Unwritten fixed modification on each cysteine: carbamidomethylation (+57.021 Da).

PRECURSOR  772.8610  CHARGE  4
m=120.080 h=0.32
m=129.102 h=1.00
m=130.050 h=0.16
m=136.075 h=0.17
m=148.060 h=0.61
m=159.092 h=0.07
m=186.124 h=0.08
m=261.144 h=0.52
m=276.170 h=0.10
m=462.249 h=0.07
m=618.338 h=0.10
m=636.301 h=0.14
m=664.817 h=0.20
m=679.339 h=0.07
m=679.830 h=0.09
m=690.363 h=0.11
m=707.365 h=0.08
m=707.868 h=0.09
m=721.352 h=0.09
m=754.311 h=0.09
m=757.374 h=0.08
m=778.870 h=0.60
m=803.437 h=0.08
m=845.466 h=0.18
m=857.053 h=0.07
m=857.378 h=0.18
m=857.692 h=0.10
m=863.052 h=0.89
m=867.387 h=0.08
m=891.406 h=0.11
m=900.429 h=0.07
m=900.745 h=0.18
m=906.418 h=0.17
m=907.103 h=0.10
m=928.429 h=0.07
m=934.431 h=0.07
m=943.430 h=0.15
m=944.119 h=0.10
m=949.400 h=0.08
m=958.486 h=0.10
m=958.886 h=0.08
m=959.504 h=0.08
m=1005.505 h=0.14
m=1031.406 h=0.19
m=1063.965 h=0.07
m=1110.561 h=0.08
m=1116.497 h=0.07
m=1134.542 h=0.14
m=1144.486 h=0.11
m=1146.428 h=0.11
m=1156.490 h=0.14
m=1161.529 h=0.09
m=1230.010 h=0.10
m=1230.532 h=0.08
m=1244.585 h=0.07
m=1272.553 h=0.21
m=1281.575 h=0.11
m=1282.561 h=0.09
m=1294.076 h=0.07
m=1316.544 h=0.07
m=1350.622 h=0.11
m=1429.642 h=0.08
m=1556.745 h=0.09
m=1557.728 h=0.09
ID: KFWEVISDEHGIDPTGTYHGDSDLQLE, 99%
Elemental formula: C137H198N34O48
Monoisotopic mass: 3087.4098 Da
Precursor mass error: +1.7 ppm
Explained intensity: 51%
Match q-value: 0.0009
Measured neutral mass: 3087.415 Da
Termini: one end was not made by the enzyme
Matched peaks: 120.080 = F immonium | 130.050 = y1-H2O | 136.075 = Y immonium | 148.060 = y1 | 159.092 = W immonium | 261.144 = y2 | 276.170 = b2 | 462.249 = b3 | 636.301 = b10++ | 664.817 = b11++ | 690.363 = b5 | 721.352 = b12++ | 778.870 = b13++ | 803.437 = b6 | 863.052 = b23+++ | 900.745 = b24+++ | 906.418 = b16++ | 943.430 = b25+++ | 1005.505 = b8 | 1134.542 = b9 | 1294.076 = b23++ | 1350.622 = b24++ | 1556.745 = b13

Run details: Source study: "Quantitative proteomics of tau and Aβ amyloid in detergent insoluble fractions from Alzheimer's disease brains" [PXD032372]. The specimen is from Homo sapiens. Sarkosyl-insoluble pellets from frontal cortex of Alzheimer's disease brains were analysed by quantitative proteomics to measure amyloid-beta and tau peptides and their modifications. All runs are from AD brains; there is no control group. Conditions of this sample: material: frontal cortex; clinical group: Alzheimer's disease. The peptides come from proteins digested with Lys-N. The peptide ions were fragmented by HCD; the mass spectrometer was Orbitrap Eclipse.